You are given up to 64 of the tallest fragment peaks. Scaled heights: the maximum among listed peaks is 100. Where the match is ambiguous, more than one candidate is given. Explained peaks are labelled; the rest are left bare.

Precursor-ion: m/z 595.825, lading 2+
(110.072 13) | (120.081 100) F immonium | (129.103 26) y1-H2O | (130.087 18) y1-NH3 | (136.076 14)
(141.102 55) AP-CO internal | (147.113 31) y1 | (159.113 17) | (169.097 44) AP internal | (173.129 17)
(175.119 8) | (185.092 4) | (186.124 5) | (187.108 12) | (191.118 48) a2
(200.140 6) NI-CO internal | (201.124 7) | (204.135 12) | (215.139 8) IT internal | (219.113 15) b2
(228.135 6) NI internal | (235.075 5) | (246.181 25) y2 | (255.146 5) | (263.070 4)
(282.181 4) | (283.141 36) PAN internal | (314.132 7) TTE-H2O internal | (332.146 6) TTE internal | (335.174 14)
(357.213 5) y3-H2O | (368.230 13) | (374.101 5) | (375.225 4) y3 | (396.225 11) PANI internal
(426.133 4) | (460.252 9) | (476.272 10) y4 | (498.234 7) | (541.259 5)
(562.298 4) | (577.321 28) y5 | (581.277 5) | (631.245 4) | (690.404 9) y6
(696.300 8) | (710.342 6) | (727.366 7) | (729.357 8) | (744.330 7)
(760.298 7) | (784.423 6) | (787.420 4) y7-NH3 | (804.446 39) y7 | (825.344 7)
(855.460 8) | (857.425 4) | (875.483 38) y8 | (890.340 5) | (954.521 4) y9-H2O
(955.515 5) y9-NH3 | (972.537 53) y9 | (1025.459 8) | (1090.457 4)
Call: FAPANITTEVK
Est. probability: 0.99
Alternatives: none in contention
Modifications: none
Monoisotopic mass: 1189.6343 Da
Share of listed intensity explained: 69%
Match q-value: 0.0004
Residues the ladder does not order: F1-A2

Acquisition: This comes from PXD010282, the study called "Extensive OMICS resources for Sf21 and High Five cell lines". The study's record names Spodoptera frugiperda and Trichoplusia ni. The sample: strain: Sf21; material: cells; extract: tryptic peptides, high pH reversed-phase prefractionated; method: MaxQuant Andromeda peak list, HCD FTMS. The digest was prepared with trypsin. These are deconvoluted peaks, so an ion of higher charge, the precursor included, can appear at its 1+ m/z.